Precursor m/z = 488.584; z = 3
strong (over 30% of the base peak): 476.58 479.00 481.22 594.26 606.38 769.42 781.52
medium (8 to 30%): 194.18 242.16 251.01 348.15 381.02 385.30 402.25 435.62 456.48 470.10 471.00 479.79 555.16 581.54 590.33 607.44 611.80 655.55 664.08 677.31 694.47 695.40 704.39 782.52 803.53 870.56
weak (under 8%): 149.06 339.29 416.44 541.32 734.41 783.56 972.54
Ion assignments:
y6: 769.42
b4: 481.22
b5: 594.26
y5: 606.38
y11++: 664.08
b10++: 611.80
y7++: 435.62
b6: 695.40
y6++: 385.30
y7: 870.56
b9++: 555.16
b6-H2O: 677.31
b6++ or b3-H2O: 348.15
y2: 242.16
b6-H2O++: 339.29
b8: 972.54
Interpretation: HLDDITYNHLSK[+8.0142] (99%)
PTMs: a heavy SILAC label on K12
Theoretical neutral mass: 1462.7296 Da
Intensity explained: 41%
Protein: Uncharacterized protein (NWMN_1381, A0A0H3KGK7)
Species: Staphylococcus aureus
Observed mass: 1462.730 Da
Residues the ladder does not order: L2-D4, S11-K12

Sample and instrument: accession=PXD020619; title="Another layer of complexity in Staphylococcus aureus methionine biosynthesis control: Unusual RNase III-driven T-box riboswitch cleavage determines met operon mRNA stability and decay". Sample from Staphylococcus aureus subsp. aureus str. Newman. Recorded for this sample: strain: Newman; material: cells; medium: chemically defined medium without methionine; treatment: methionine addition after methionine deprivation; dose: 10 mM methionine. Digested with trypsin. Fragment masses are of low resolution, good to about 0.5 m/z.